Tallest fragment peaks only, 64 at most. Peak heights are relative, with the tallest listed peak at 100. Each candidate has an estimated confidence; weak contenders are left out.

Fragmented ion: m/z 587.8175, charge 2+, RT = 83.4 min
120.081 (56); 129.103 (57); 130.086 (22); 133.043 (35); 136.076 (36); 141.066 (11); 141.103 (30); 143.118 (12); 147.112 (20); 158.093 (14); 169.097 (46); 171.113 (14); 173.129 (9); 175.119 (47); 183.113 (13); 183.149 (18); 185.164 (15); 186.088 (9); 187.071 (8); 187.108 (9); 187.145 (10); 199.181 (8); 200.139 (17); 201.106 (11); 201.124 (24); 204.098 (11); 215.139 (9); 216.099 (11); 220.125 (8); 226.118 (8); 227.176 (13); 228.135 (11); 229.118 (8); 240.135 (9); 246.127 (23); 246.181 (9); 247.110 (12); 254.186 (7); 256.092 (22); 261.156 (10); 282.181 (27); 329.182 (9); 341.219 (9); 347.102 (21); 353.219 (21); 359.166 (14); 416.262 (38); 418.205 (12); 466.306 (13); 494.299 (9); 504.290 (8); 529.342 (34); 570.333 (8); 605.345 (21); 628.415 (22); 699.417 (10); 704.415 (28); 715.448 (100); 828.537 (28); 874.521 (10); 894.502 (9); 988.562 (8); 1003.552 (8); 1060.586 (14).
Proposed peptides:
#1 ADC[Carbamidomethyl]LSVLGLAR, 50%
#2 ADC[Carbamidomethyl]LSVLGIAR, 50%
Observed mass: 1173.620 Da
Annotated peaks (first sequence):
715.448,y7
175.119,y1
416.262,y4
133.043,imm C(cam)
529.342,y5
828.537,y8
628.415,y6
347.102,b3
158.093,y1-NH3
187.071,b2
988.562,y9

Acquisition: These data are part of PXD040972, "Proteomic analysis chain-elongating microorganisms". Proteolysis was carried out with trypsin. The instrument was Q Exactive, and the fragmentation method was HCD.